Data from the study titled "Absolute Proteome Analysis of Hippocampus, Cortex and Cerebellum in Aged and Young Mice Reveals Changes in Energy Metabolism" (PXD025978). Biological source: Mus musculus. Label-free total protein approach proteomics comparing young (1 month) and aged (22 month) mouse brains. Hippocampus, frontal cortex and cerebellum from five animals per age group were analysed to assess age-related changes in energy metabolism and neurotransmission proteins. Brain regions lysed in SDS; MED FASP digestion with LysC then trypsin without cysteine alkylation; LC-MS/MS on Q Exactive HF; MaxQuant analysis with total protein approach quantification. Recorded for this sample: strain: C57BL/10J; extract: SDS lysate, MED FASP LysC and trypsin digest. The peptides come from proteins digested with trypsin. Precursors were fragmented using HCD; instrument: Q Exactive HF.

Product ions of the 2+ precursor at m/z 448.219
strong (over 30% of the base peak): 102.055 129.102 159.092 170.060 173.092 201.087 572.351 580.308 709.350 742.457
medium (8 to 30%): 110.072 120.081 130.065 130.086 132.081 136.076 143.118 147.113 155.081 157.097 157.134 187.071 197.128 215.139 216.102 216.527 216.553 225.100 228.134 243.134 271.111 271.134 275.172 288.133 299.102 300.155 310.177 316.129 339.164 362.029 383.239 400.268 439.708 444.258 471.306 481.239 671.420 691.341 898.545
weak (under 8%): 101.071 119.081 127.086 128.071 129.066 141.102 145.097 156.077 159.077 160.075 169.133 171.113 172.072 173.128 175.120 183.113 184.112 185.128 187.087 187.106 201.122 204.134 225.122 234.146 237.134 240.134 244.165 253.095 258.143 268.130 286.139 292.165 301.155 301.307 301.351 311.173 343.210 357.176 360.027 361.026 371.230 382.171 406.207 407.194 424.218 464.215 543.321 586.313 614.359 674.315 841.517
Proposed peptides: {"WEVGNYK": "99%"}
Modified residues: none | Calculated mass: 894.4236 Da | Explained intensity: 32% | Bond coverage: 6 of 6 | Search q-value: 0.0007 | Termini: one end was not made by the enzyme
Identified fragments:
y1: 147.113
y2: 310.177
y3: 424.218
y4: 481.239
y5: 580.308
y6: 709.350
b2: 316.129
y1-H2O: 129.102
y1-NH3: 130.086
y2-H2O: 292.165
y3-H2O: 406.207
y3-NH3: 407.194
y4-NH3: 464.215
y6-H2O: 691.341
a2: 288.133
precursor-NH3²⁺: 439.708
int. EVG-H2O: 268.130
int. EVG: 286.139
immonium E: 102.055
immonium Y: 136.076
immonium W: 159.092